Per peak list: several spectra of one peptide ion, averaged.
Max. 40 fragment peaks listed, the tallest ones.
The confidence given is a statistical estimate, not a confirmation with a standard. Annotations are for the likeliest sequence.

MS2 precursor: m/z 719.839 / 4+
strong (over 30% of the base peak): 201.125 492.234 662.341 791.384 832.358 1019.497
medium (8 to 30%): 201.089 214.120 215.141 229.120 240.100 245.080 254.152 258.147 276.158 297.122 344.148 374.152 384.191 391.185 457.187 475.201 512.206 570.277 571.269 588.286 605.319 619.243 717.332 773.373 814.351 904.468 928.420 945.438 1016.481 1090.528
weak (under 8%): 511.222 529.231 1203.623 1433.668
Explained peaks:
276.158: y2
391.185: y3
492.234: y4
605.319: y5
662.341: y6
791.384: y7
904.468: y8
1019.497: y9
1090.528: y10
1203.623: y11
1433.668: y13
214.120: b2
374.152: b3
475.201: b4
588.286: b5
717.332: b6
832.358: b7
945.438: b8
1016.481: b9
258.147: y2-H2O
773.373: y7-H2O
457.187: b4-H2O
570.277: b5-H2O
814.351: b7-H2O
201.089: int(AE)
201.125: int(DL-CO)
215.141: int(TL)
229.120: int(DL)
245.080: int(ED)
344.148: int(IDD)
Candidate: (cam)-GVC(cam)TLEDLAEQGIDDLADIEGLTDEK, 0.99
Molecular formula: C119H194N30O50S
Taxon: Escherichia coli
Order not shown by the fragments: G1-V2, E10-I13, E25-K26

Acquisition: The sample is from Escherichia coli. Method used for fragmentation: HCD.